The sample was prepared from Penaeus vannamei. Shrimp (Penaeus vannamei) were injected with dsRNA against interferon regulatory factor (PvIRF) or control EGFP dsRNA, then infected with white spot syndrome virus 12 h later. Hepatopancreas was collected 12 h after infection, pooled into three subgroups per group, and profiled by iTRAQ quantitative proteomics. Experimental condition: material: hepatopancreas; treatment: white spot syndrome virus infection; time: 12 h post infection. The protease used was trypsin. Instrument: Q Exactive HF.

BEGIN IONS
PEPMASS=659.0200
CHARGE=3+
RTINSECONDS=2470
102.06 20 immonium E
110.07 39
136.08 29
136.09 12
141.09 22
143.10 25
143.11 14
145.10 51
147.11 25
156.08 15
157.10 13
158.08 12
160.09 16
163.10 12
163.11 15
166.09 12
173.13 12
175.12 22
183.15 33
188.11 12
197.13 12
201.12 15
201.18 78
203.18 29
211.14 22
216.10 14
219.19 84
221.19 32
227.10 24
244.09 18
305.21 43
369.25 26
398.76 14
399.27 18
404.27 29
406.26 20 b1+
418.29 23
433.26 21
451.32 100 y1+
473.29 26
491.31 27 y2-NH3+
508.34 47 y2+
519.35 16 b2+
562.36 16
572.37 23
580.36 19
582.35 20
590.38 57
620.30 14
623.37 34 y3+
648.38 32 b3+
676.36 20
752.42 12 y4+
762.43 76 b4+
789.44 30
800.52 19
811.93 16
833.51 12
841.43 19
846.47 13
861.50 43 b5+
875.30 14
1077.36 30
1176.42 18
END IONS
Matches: {"[iTRAQ8plex]-TLENVFTNEDGK[iTRAQ8plex]": "confident"}
Modifications: an iTRAQ 8-plex tag on the N-terminus and an iTRAQ 8-plex tag on K12
Elemental formula: C72[13C]14H139N21[15N]2O29
Monoisotopic mass: 1974.0519 Da
Intensity explained: 25%
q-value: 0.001
Protein match: Strumpellin (C7M84_007950, A0A3R7SSY5)
Protein positions: 96-107
Species: Penaeus vannamei
Measured neutral mass: 1974.038 Da
Order taken from the database: F6-N8